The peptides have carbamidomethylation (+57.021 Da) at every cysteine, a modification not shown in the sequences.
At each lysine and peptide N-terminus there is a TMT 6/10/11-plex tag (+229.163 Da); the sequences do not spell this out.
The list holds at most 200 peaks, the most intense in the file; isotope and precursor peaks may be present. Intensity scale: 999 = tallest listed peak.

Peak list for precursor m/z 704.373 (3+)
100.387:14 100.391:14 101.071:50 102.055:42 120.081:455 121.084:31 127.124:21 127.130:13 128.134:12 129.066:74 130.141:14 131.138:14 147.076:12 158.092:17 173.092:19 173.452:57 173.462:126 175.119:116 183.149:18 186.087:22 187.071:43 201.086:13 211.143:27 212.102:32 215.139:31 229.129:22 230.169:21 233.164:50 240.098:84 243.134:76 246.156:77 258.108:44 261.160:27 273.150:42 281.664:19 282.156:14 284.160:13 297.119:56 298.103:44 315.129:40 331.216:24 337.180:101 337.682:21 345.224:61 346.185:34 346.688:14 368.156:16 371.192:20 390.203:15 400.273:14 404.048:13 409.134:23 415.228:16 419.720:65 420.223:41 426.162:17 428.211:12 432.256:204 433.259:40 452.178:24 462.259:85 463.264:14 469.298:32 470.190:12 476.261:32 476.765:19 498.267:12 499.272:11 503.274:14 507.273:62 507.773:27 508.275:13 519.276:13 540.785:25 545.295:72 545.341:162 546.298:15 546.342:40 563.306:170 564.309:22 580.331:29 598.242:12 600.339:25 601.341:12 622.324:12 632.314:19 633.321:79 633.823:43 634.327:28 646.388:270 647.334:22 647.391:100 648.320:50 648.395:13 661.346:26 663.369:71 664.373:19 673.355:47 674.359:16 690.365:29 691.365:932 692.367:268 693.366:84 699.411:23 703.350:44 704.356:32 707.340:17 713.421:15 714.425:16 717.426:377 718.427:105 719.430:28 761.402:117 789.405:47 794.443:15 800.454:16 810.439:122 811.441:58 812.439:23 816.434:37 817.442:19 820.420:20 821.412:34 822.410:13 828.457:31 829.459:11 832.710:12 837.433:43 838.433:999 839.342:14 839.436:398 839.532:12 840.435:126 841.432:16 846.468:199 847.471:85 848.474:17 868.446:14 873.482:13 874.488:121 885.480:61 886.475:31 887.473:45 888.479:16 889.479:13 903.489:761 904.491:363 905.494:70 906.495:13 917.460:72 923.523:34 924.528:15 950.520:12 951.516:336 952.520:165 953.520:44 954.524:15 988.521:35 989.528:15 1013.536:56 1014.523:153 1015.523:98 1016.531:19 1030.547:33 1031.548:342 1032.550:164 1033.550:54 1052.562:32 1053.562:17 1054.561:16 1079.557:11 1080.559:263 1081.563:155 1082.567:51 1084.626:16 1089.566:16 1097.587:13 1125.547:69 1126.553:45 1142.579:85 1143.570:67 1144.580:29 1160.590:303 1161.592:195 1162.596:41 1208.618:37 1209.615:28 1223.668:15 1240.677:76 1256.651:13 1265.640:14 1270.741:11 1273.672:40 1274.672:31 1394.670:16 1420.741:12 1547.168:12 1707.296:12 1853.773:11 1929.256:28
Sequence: TMTQFLEQGEATLSVAR (prob. 99%)
PTMs: only the fixed ones
Explained intensity: 80%
Backbone bonds with an ion: 16 of 16
Stretches of unproven order: none
Interpreted peaks:
- 101.071: Imm-Q
- 102.055: Imm-E
- 120.081: Imm-F
- 121.084: Imm-F iso1
- 127.124: tag reporter
- 127.130: tag reporter
- 128.134: tag reporter
- 130.141: tag reporter
- 131.138: tag reporter
- 158.092: y1-NH3
- 173.092: int(AT)
- 175.119: y1
- 186.087: int(QG)
- 187.071: int(GE)
- 201.086: int(EA)
- 215.139: int(TL)
- 229.129: y2-NH3
- 230.169: tag ion
- 233.164: int(FL-CO)
- 240.098: int(EQ-H2O)
- 243.134: int(LE)
- 246.156: y2
- 258.108: int(EQ)
- 261.160: int(FL)
- 297.119: int(EQG-H2O)
- 315.129: int(EQG)
- 331.216: b1
- 345.224: y3
- 371.192: int(LEQ)
- 390.203: int(FLE)
- 415.228: y4-NH3
- 428.211: int(LEQG)
- 432.256: y4
- 433.259: y4 iso1
- 462.259: b2
- 463.264: b2 iso1
- 507.273: y10-H2O^2
- 507.773: y10-H2O^2 iso1
- 508.275: y10-H2O^2 iso2
- 545.295: b3-H2O
- 545.341: y5
- 546.298: b3-H2O iso1
- 546.342: y5 iso1
- 563.306: b3
- 564.309: b3 iso1
- 646.388: y6
- 647.391: y6 iso1
- 648.395: y6 iso2
- 663.369: a4
- 664.373: a4 iso1
- 673.355: b4-H2O
- 674.359: b4-H2O iso1
- 691.365: b4
- 692.367: b4 iso1
- 693.366: b4 iso2
- 699.411: y7-H2O
- 717.426: y7
- 718.427: y7 iso1
- 719.430: y7 iso2
- 810.439: a5
- 811.441: a5 iso1
- 812.439: a5 iso2
- 820.420: b5-H2O
- 821.412: b5-NH3
- 822.410: b5-NH3 iso1
- 828.457: y8-H2O
- 829.459: y8-H2O iso1
- 838.433: b5
- 839.436: b5 iso1
- 840.435: b5 iso2
- 841.432: b5 iso3
- 846.468: y8
- 847.471: y8 iso1
- 848.474: y8 iso2
- 885.480: y9-H2O
- 903.489: y9
- 904.491: y9 iso1
- 905.494: y9 iso2
- 906.495: y9 iso3
- 923.523: a6
- 924.528: a6 iso1
- 951.516: b6
- 952.520: b6 iso1
- 953.520: b6 iso2
- 954.524: b6 iso3
- 1013.536: y10-H2O
- 1014.523: y10-NH3
- 1015.523: y10-NH3 iso1
- 1016.531: y10-NH3 iso2
- 1031.548: y10
- 1032.550: y10 iso1
- 1033.550: y10 iso2
- 1052.562: a7
- 1053.562: a7 iso1
- 1054.561: a7 iso2
- 1080.559: b7
- 1081.563: b7 iso1
- 1082.567: b7 iso2
- 1142.579: y11-H2O
- 1160.590: y11
- 1161.592: y11 iso1
- 1162.596: y11 iso2
- 1208.618: b8
- 1209.615: b8 iso1
- 1256.651: y12-NH3
- 1265.640: b9
- 1273.672: y12
- 1274.672: y12 iso1
- 1394.670: b10
- 1420.741: y13

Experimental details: This sample is of Homo sapiens origin. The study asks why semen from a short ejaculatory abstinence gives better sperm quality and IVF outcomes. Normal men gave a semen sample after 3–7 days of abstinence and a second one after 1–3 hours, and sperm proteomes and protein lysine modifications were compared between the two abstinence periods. For digestion, trypsin was used. The fragmentation method was HCD, and the measurements were made on Orbitrap Fusion.